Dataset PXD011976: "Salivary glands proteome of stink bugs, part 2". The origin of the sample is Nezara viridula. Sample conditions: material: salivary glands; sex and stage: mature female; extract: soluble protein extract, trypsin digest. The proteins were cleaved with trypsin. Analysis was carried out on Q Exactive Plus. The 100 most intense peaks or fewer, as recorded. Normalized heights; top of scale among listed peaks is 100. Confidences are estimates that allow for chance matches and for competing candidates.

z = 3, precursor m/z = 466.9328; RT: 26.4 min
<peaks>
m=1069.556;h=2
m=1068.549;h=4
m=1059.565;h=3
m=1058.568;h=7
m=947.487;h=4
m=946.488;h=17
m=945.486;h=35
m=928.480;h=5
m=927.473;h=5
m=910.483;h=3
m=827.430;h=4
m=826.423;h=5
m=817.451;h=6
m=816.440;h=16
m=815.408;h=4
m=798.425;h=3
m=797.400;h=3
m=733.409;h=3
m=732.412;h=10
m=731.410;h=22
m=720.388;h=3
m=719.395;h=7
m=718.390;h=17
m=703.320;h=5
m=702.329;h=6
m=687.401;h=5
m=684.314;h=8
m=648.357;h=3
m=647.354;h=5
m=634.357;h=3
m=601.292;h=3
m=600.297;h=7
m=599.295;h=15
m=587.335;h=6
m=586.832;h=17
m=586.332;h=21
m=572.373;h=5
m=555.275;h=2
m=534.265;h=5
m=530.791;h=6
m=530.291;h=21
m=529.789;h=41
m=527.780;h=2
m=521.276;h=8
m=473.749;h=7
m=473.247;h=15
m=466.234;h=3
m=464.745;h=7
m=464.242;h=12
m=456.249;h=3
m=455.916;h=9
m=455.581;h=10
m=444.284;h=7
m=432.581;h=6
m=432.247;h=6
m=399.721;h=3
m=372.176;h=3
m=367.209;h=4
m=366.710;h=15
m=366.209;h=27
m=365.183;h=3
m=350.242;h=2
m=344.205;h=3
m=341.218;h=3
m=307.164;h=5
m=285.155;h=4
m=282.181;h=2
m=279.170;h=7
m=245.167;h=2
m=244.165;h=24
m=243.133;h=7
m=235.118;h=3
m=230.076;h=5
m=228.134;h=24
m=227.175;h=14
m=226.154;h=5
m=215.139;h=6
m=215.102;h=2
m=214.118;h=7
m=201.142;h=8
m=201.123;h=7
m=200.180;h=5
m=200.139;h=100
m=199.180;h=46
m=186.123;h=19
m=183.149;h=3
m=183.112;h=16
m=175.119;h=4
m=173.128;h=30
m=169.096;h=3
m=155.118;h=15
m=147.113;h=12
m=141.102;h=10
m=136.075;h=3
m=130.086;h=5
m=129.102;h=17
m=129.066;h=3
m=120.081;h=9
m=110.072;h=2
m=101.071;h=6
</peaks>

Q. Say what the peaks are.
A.
y1+ 147.113
y2+ 244.165
y4+ 444.284
y5+ 572.373
y6+ 687.401
y6++ 344.205
y7+ 816.440
y8+ 945.486
y8++ 473.247
y9+ 1058.568
y9++ 529.789
y10++ 586.332
b2+ 228.134
b3+ 341.218
y1-H2O+ 129.102
y1-NH3+ 130.086
y2-H2O+ 226.154
y7-H2O++ 399.721
y8-H2O+ 927.473
y8-H2O++ 464.242
y9-NH3++ 521.276
y11-NH3++ 634.357
a2+ 200.139
internal-SL-CO 173.128
internal-SL-H2O 183.112
internal-II-CO 199.180
internal-SL 201.123
internal-IE-CO 215.139
internal-II 227.175
internal-IE 243.133
internal-IEE 372.176
a2+ isotope 201.142
y2+ isotope 245.167
y8-H2O++ isotope 464.745
y8++ isotope 473.749
y9++ isotope 530.291
y9++ 2nd isotope 530.791
y10++ isotope 586.832
y10++ 2nd isotope 587.335
y7+ isotope 817.451
y8-H2O+ isotope 928.480
y8+ isotope 946.488
y8+ 2nd isotope 947.487
y9+ isotope 1059.565

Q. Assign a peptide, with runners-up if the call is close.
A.
1) NIIIEEDKSLPK (prob. 0.99)

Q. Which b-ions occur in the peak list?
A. b2 and b3.